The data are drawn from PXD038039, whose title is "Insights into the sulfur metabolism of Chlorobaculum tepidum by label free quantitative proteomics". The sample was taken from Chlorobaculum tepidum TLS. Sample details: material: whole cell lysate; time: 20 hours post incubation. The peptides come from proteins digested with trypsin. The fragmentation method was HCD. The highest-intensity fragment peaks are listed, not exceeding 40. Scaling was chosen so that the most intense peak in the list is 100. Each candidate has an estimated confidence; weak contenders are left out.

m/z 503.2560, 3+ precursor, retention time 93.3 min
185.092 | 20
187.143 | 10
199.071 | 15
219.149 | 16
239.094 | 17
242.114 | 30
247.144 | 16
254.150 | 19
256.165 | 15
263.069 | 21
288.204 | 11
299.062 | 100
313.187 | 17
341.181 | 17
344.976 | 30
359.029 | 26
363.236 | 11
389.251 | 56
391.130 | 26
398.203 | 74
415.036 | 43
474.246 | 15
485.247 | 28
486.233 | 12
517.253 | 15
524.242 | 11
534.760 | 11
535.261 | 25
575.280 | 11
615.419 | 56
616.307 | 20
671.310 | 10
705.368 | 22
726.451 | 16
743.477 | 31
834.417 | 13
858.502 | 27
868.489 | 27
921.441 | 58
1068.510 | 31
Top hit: SPGVVFSEAVHPN[-17.0265]GK
Probability correct: 0.70
Not ruled out: other, 0.30
Annotated peaks: 398.203 = y4+ | 921.441 = y9+ | 1068.510 = y10+ | 242.114 = b3+ | 535.261 = y5+ | 705.368 = y7+ | 185.092 = b2+ | 254.150 = internal PGV | 313.187 = a4+ | 341.181 = b4+ | 474.246 = y14+++ | 256.165 = internal GVV | 834.417 = y8+ | 534.760 = y10++